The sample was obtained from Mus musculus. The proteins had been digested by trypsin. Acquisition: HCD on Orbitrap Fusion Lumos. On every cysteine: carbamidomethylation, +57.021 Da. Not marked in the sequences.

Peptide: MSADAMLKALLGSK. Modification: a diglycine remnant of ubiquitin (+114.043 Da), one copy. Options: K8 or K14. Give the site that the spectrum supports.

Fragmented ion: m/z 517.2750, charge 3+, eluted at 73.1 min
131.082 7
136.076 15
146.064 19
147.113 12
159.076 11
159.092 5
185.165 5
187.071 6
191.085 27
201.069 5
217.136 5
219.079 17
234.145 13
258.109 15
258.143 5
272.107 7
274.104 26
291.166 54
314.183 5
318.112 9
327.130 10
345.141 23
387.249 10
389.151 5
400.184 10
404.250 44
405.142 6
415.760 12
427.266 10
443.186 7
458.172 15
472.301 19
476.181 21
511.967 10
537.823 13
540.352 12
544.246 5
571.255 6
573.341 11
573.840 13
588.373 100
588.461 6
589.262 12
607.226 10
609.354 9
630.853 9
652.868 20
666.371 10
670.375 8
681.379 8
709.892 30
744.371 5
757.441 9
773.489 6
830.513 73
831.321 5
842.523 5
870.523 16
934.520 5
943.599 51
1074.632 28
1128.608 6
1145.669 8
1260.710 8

The site that agrees with y3 at 291.166, y4 at 404.250 and y6 at 588.373 is K8 and not K14. The modification is on K8: MSADAMLK[GG]ALLGSK.

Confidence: secure, 99%
Peak annotations:
- 588.37: y6
- 830.51: y7
- 291.17: y3
- 943.60: y8
- 404.25: y4
- 709.89: y13^2+
- 1074.63: y9
- 191.09: a2
- 274.10: internal-SAD
- 345.14: internal-SADA
- 476.18: b5
- 472.30: y8^2+
- 219.08: b2
- 258.11: internal-ADA
- 458.17: b5-H2O
- 573.84: y10^2+ isotope
- 234.15: y2
- 537.82: y9^2+
- 147.11: y1
- 540.35: internal-LK[GG]AL
- 415.76: y7^2+
- 573.34: y10^2+
- 159.08: internal-SA
- 666.37: y12^2+
- 427.27: internal-LK[GG]A
- 607.23: b6
- 630.85: y11^2+
- 318.11: internal-DAM
- 1260.71: y11
- 1145.67: y10
- 272.11: b3-H2O
- 131.08: internal-SA-CO
- 405.14: b4
- 187.07: internal-AD
- 389.15: internal-ADAM
- 314.18: internal-K[GG]A
- 201.07: b2-H2O
- 258.14: internal-LGS